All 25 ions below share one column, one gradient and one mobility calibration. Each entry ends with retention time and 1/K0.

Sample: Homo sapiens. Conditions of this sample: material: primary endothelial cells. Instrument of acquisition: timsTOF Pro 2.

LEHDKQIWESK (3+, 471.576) RT 10.9 min; 1/K0 = 0.729
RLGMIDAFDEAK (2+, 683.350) RT 32.6 min; 1/K0 = 1.006
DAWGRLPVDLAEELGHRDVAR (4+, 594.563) RT 49.6 min; 1/K0 = 0.843
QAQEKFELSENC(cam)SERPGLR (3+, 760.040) RT 18.2 min; 1/K0 = 0.985
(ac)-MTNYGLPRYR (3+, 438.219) RT 23.0 min; 1/K0 = 0.725
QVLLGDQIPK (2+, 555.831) RT 27.8 min; 1/K0 = 0.877
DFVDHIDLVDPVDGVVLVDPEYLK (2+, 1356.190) RT 61.3 min; 1/K0 = 1.356
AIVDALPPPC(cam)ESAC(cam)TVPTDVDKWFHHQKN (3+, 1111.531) RT 47.3 min; 1/K0 = 1.078
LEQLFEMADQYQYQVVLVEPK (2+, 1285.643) RT 58.5 min; 1/K0 = 1.331
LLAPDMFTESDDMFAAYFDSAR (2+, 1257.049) RT 61.9 min; 1/K0 = 1.314
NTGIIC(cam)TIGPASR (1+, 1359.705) RT 26.1 min; 1/K0 = 1.547
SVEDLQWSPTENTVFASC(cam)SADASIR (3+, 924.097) RT 48.7 min; 1/K0 = 1.139
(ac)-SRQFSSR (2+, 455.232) RT 7.4 min; 1/K0 = 0.809
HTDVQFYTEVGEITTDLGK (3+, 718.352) RT 49.5 min; 1/K0 = 0.997
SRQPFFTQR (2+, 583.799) RT 14.0 min; 1/K0 = 0.903
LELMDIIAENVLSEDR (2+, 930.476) RT 61.9 min; 1/K0 = 1.134
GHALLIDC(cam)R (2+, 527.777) RT 16.0 min; 1/K0 = 0.868
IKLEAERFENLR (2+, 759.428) RT 24.0 min; 1/K0 = 1.073
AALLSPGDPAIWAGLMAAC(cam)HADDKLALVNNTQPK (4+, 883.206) RT 59.1 min; 1/K0 = 1.076
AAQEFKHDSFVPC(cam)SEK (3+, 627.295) RT 14.9 min; 1/K0 = 0.861
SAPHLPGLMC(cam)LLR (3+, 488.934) RT 51.3 min; 1/K0 = 0.774
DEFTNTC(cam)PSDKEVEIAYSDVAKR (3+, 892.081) RT 31.9 min; 1/K0 = 1.074
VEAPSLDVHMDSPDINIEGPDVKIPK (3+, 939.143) RT 46.9 min; 1/K0 = 1.023
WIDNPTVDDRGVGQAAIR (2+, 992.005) RT 27.7 min; 1/K0 = 1.227
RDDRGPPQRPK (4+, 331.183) RT 5.3 min; 1/K0 = 0.684